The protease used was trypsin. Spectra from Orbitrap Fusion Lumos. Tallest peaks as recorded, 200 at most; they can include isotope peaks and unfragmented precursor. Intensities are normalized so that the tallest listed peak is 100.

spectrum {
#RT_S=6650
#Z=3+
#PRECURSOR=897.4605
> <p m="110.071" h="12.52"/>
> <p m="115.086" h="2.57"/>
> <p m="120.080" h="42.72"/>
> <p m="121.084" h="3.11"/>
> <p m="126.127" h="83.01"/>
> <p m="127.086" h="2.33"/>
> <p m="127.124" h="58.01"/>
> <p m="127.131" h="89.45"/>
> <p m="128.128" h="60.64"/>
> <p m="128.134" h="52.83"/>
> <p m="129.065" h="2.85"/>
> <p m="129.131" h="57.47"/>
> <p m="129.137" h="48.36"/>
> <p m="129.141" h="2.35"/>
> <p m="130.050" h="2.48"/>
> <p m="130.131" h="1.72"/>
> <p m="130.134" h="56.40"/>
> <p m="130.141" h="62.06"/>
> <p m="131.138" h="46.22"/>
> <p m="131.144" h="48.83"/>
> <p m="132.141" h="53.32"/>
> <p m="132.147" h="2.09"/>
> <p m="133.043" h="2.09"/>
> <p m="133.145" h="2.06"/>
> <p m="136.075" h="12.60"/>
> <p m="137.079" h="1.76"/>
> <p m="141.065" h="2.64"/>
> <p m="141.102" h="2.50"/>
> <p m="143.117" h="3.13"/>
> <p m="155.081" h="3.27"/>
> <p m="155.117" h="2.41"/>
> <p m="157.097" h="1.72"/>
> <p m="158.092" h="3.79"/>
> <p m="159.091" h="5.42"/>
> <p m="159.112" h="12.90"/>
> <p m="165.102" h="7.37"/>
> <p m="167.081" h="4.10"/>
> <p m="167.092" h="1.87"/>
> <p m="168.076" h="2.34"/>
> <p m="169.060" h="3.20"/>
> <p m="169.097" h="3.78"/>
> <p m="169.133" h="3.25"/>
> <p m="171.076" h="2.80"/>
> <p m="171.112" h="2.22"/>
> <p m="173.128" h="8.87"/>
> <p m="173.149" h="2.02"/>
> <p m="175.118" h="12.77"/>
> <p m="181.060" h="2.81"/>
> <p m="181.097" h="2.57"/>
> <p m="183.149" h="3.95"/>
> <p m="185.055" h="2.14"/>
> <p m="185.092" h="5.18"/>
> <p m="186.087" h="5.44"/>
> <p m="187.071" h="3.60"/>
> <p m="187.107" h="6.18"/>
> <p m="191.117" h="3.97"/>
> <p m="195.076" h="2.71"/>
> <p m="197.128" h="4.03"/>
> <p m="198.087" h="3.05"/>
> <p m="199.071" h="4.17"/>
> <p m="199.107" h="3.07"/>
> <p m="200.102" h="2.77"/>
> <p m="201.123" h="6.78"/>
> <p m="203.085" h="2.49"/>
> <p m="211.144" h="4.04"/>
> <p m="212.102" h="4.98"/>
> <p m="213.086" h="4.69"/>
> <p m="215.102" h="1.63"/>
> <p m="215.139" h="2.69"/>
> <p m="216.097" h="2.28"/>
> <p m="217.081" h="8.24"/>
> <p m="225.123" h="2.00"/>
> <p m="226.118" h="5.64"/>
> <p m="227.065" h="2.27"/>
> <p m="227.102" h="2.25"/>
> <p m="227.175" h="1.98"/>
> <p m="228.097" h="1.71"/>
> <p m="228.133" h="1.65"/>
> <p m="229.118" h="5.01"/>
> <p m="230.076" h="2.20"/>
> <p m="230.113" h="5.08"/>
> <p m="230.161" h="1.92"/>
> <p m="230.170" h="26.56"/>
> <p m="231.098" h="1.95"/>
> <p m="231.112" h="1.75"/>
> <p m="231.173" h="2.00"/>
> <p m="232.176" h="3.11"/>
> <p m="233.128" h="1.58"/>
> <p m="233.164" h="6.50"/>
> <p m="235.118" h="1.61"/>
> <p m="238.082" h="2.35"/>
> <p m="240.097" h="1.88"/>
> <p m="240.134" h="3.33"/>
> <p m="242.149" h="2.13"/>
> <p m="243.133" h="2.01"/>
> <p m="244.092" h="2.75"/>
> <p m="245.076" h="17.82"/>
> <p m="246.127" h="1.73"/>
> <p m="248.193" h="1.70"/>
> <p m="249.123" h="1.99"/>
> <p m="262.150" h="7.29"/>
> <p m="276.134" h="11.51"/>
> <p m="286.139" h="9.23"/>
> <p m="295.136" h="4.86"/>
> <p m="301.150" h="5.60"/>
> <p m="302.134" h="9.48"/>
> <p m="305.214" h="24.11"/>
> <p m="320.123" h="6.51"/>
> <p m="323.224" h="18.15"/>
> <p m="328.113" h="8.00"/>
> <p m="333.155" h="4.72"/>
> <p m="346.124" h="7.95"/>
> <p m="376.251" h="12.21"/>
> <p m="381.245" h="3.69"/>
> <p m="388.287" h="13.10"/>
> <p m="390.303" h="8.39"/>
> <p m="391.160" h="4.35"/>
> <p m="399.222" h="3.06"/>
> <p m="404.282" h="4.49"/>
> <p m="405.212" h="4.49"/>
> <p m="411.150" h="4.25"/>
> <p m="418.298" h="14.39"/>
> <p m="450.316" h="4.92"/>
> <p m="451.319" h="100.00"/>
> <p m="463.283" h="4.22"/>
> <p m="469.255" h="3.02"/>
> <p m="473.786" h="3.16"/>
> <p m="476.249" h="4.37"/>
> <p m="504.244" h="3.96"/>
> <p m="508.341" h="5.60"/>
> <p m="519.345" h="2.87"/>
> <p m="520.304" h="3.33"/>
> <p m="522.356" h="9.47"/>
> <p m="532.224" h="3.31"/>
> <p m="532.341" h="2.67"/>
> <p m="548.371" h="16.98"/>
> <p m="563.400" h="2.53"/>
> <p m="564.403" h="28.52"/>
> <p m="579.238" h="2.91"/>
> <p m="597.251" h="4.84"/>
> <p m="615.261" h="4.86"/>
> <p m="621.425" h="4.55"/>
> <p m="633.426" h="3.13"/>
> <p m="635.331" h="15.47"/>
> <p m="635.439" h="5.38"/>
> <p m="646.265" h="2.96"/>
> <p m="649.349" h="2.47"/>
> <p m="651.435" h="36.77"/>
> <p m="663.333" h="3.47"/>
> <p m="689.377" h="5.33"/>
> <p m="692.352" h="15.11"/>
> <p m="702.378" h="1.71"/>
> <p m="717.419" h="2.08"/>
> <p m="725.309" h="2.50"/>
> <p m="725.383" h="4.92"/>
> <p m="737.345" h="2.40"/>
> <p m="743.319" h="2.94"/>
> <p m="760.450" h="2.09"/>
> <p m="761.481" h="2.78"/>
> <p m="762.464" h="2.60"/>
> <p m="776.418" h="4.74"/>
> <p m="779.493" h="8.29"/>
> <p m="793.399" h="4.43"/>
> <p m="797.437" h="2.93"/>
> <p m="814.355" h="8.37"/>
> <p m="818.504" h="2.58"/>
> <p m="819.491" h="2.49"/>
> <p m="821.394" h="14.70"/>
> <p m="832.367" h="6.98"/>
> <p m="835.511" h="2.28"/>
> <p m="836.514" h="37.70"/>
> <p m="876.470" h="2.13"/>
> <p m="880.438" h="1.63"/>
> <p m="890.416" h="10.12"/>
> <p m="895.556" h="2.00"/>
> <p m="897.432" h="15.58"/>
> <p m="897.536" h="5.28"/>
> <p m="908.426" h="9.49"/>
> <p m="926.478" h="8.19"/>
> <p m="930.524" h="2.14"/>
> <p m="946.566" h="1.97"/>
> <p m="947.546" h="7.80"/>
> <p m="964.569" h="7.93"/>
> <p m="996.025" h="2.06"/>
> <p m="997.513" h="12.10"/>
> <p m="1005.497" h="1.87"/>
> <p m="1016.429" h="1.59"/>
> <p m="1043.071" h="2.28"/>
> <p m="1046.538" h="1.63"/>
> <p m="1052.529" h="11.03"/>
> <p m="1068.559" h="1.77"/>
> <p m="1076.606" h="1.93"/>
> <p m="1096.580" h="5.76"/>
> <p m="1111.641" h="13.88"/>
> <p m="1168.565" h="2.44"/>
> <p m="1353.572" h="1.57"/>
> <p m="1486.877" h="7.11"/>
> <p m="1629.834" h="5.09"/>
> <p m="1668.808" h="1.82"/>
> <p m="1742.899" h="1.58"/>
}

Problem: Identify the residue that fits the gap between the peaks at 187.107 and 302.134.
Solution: Subtraction gives 115.027, which matches the residue mass of aspartate (D) (115.027).

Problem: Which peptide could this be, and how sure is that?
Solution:
1) SVDETTQAMAFDGIIFQGQSLK[TMTpro], 99%

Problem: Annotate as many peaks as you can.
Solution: 451.319 = y1 +K[TMTpro] | 564.403 = y2 +L | 651.435 = y3 +S | 779.493 = y4 +Q | 836.514 = y5 +G | 964.569 = y6 +Q | 1111.641 = y7 +F | 187.107 = b2 +SV | 302.134 = b3 +D | 532.224 = b5 +ET | 832.367 = b8 +TQA | 1353.572 = b13 | 633.426 = y3-H2O | 761.481 = y4-H2O | 762.464 = y4-NH3 | 381.245 = y4-H2O^2 | 818.504 = y5-H2O | 819.491 = y5-NH3 | 946.566 = y6-H2O | 947.546 = y6-NH3 | 473.786 = y6-H2O^2 | 169.097 = b2-H2O | 615.261 = b6-H2O | 743.319 = b7-H2O | 814.355 = b8-H2O | 1016.429 = b10-H2O | 159.112 = a2 | 286.139 = internal DGI | 301.150 = internal TQA | 320.123 = internal FDG | 328.113 = internal DET-H2O | 333.155 = internal FQG | 346.124 = internal DET | 391.160 = internal AFDG | 399.222 = internal DGII | 120.080 = F immonium | 305.214 = whole tag | 126.127 = reporter | 127.124 = reporter | 127.131 = reporter | 128.128 = reporter | 128.134 = reporter | 129.131 = reporter | 129.137 = reporter | 129.141 = reporter | 130.131 = reporter | 130.134 = reporter | 130.141 = reporter | 131.138 = reporter | 131.144 = reporter | 132.141 = reporter | 132.147 = reporter | 133.145 = reporter | 121.084 = F immonium+i

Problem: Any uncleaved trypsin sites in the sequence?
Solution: None present.

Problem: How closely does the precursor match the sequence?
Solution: The calculated m/z equals 897.4604; accordingly, the error equals +0.1 ppm.

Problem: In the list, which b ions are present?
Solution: b2, b3, b5, b8 and b13.